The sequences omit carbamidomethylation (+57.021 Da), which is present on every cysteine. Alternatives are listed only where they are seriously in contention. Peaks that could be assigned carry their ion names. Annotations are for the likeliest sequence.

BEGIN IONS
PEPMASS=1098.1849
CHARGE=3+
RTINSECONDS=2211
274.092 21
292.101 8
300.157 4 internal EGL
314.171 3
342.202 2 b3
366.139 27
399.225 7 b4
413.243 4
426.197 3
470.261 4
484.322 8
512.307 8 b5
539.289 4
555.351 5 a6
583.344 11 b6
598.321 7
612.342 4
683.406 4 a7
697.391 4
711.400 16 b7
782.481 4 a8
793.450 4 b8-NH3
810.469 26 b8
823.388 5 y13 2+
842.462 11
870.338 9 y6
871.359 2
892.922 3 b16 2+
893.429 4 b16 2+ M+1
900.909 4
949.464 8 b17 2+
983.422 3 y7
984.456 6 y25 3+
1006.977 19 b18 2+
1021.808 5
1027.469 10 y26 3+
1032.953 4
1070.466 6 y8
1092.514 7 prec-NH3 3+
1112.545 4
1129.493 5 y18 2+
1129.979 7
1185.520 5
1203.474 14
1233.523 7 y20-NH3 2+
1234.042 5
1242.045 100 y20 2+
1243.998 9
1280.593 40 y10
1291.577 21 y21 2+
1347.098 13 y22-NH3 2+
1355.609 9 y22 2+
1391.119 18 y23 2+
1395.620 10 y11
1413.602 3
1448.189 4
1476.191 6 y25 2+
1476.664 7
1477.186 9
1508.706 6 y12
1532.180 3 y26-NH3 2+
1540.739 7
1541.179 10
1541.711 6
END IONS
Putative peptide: LVEGLAQVPQGHCEEHLDPLSIYCEQDR
Match confidence: almost certain, 99%
Theoretical neutral mass: 3291.5289 Da | Precursor error: +1.2 ppm | Intensity explained: 66% | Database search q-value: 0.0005 | Protein match: Tripartite motif-containing protein 72 (TRIM72, Q6ZMU5) | Protein positions: 74-101 | Taxon: Homo sapiens | Order not fixed by the main ion series: L1-V2, P9-Q10, G11-E15, P19-L20, Y23-R28

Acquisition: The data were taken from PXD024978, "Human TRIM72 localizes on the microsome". Derived from Homo sapiens. Conditions of this sample: strain: HEK293T; material: TRIM72-bound microvesicle fraction (size exclusion chromatography); genotype: overexpression of 2xStrep-tagged human TRIM72; time: 48 h after transfection; extract: streptactin affinity purification and size exclusion fraction, FASP digest. Enzyme used for proteolysis: trypsin. Mass spectrometer: Q Exactive. Fragmentation method: HCD.